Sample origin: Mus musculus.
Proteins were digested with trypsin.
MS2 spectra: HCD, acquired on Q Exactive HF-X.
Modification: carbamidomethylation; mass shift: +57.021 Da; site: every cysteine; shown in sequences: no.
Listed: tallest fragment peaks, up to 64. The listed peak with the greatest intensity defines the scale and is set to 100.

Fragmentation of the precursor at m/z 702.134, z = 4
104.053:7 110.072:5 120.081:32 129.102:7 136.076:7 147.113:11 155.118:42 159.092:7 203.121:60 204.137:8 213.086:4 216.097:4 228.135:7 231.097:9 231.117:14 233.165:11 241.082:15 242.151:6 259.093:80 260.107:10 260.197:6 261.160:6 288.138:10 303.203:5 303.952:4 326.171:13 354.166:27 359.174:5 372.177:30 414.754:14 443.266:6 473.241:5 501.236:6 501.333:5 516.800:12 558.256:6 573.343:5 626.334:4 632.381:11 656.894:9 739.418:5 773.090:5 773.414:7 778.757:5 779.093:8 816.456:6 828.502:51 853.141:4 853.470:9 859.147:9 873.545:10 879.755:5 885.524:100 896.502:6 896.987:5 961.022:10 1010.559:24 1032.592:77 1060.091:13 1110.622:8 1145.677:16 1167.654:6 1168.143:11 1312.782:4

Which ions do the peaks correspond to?
y1 +K at 147.113; y2 +G at 204.137; y3 +V at 303.203; y9 at 873.545; y13 at 1312.782; y13^2 at 656.894; y17^2 at 896.502; y18^2 +E at 961.022; y19^2 +V at 1010.559; y20^2 +V at 1060.091; y21^2 +T at 1110.622; y22^2 +N at 1167.654; y22^3 at 778.757; y23^3 +L at 816.456; y25^3 +GA at 859.147; b2 +VM at 231.117; b3 +G at 288.138; b4 +A at 359.174; y1-H2O at 129.102; a2 at 203.121; int. GAL at 242.151; int. MGA at 260.107; imm. M at 104.053; imm. H at 110.072; y22^3+i at 779.093

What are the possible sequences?
1. VMGALNTVVENLHDPDKVSSVLALVGK	very strong, 99%
Likely co-fragmented peptide: EEIFGPVMQILK, charge 2, m/z 702.38; its peaks: b2 at 259.093; y2 at 260.197; b3 at 372.177; y5 at 632.381; y7 at 828.502; y8 at 885.524; y9 at 1032.592; y10 at 1145.677